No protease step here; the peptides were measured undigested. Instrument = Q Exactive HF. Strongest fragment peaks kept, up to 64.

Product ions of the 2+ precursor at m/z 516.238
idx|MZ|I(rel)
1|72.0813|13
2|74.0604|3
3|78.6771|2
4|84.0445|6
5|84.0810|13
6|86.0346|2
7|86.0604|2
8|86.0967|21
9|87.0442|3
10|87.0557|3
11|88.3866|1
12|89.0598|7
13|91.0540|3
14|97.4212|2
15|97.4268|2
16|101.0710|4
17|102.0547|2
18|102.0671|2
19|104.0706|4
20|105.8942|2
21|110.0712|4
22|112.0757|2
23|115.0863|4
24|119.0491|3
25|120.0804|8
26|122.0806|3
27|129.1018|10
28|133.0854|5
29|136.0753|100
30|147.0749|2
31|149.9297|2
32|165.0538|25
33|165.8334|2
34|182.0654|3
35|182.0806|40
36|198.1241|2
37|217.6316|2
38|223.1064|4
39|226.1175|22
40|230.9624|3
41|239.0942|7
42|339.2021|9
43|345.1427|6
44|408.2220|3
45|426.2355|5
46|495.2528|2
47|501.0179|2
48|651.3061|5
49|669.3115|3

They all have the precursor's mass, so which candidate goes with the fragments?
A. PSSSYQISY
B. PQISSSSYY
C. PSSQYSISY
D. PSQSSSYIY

B
Per candidate, the matched b and y ions number 1 for A, 5 for B, 1 for C and 1 for D.

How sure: 99%
Peak identities: 182.0806 is y1+, 345.1427 is y2+, 226.1175 is b2+, 339.2021 is b3+, 426.2355 is b4+, 408.2220 is b4-H2O+, 495.2528 is b5-H2O+, 669.3115 is b7-H2O+, 198.1241 is a2+, 84.0445 is imm(Q-NH3), 86.0967 is imm(L/I), 101.0710 is imm(Q), 136.0753 is imm(Y)